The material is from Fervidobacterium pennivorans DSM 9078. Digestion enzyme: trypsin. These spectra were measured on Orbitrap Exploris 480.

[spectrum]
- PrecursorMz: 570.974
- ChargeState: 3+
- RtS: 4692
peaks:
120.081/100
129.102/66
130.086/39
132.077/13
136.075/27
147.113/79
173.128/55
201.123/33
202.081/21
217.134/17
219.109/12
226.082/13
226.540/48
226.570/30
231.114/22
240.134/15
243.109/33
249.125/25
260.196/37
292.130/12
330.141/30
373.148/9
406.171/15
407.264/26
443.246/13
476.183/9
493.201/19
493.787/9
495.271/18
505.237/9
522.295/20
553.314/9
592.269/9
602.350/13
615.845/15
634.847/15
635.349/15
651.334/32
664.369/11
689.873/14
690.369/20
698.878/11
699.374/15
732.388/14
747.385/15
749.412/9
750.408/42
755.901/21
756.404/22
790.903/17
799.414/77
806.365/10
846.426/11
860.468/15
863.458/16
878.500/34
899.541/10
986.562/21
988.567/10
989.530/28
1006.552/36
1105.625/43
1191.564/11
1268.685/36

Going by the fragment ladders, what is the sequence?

The neutral mass is 1709.900 Da for the 3+ precursor at m/z 570.974.

y ions in order from the C-terminus, measured from water plus a proton (19.018):
y1 147.113: +128.095 = K
y2 260.196: +113.083 = L/I
y3 407.264: +147.068 = F
y4 522.295: +115.031 = D
y5 651.334: +129.039 = E
y6 750.408: +99.074 = V
y7 878.500: +128.092 = K
y8 1006.552: +128.052 = Q
y9 1105.625: +99.073 = V
y10 1268.685: +163.060 = Y
MH+ exceeds the last y ion by 442.22, corresponding to a gap, not read here

So far the sequence reads [gap 442.22]YVQKVEDFLK, with masses in place of the unread parts. I and L are not distinguished.

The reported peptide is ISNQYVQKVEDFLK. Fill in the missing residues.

- ISNQ: calculated 442.218, observed 442.22
Its calculated mass is 1709.899 Da, and the precursor gives 1709.900.

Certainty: 0.99
Assignments:
120.081 imm F
129.102 y1-H2O
130.086 y1-NH3
136.075 imm Y
147.113 y1
173.128 a2
201.123 b2
202.081 internal SN
243.109 internal NQ
260.196 y2
292.130 internal QY
330.141 internal SNQ
406.171 internal NQY
407.264 y3
493.201 internal SNQY
495.271 y8-NH3++
505.237 internal NQYV
522.295 y4
553.314 y9++
634.847 y10++
635.349 y10++ isotope
651.334 y5
689.873 y11-H2O++
690.369 y11-NH3++
698.878 y11++
699.374 y11++ isotope
732.388 y6-H2O
747.385 y12-NH3++
750.408 y6
755.901 y12++
756.404 y12++ isotope
790.903 y13-NH3++
799.414 y13++
878.500 y7
989.530 y8-NH3
1006.552 y8
1105.625 y9
1268.685 y10